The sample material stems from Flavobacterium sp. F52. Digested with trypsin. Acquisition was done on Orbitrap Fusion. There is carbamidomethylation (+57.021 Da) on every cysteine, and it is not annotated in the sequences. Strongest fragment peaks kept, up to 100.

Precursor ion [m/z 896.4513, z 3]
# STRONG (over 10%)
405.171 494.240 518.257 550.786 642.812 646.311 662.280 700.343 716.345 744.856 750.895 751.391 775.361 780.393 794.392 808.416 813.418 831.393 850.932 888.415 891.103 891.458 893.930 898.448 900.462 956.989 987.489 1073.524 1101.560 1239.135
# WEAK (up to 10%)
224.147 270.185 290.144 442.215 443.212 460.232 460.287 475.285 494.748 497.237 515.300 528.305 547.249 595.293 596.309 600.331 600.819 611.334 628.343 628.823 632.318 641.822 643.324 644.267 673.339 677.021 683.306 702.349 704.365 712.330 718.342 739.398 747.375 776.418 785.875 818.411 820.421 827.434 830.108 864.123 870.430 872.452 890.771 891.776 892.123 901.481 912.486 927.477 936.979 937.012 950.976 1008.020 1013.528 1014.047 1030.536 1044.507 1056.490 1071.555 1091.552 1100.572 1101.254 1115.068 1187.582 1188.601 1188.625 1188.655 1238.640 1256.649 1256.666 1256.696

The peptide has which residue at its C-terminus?
Arginine (R).

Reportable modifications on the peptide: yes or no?
Nope.

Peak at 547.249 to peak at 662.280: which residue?
The spacing comes out at 115.031. That corresponds to aspartate (D), residue mass 115.027.

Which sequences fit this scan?
AVMSASDILGQNPFGVIVGNAQLDDR - high, 99%

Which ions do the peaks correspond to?
y2 at 290.144, y3 at 405.171, b5-H2O at 442.215, y9++ at 494.240, y4 at 518.257, b6 at 547.249, y10++ at 550.786, y11++ at 600.331, y12++ at 628.823, b7-H2O at 644.267, y5 at 646.311, b7 at 662.280, y14++ at 750.895, y14++ isotope at 751.391, b8 at 775.361, y7 at 831.393, b9-H2O at 870.430, y8 at 888.415, parent-NH3+++ at 890.771, parent-NH3+++ isotope at 891.103, y17-H2O++ at 891.458, y17++ at 900.462, b10-H2O at 927.477, y18++ at 956.989, y9 at 987.489, y19++ at 1013.528, b11-NH3 at 1056.490, b11 at 1073.524, y10 at 1100.572, b12 at 1187.582, y12-H2O at 1238.640, y12 at 1256.666

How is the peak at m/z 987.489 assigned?
It is y9 at m/z 987.489: the last 9 residues (VGNAQLDDR), charge 1+.

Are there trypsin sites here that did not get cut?
No site was missed.